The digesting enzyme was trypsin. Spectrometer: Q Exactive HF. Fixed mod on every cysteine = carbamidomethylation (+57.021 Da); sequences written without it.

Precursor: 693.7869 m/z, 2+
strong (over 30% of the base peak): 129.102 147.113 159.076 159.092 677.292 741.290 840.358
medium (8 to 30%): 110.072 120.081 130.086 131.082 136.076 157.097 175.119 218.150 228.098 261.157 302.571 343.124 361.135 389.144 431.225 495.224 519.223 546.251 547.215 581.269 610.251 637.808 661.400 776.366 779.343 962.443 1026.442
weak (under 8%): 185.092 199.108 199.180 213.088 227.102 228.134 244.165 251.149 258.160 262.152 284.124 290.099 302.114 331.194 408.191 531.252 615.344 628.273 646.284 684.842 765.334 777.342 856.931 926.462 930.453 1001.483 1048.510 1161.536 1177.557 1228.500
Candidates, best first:
* ASSDWVMDSM[Oxidation]NK [0.99]
PTMs: oxidation on M10; Formula: C56H87N15O22S2; Theoretical neutral mass: 1385.5592 Da; Mass error: +0.1 ppm; Intensity explained: 66%; Order not fixed by the main ion series: A1-S2, S3-D4
Ions assigned:
- y1-H2O, 129.102
- y1-NH3, 130.086
- a2, 131.082
- y1, 147.113
- b2, 159.076
- imm. W, 159.092
- b3-H2O, 228.098
- y2, 261.157
- internal SSD, 290.099
- internal DW, 302.114
- b4-H2O, 343.124
- b4, 361.135
- internal SDW, 389.144
- y3, 408.191
- y4-CH4SO, 431.225
- y4, 495.224
- a5, 519.223
- y5-CH4SO, 546.251
- b5, 547.215
- y5, 610.251
- b6-H2O, 628.273
- b6, 646.284
- y6-CH4SO, 677.292
- y6, 741.290
- y7-CH4SO, 776.366
- y7, 840.358
- y8-CH4SO, 962.443
- y8, 1026.442
- y10, 1228.500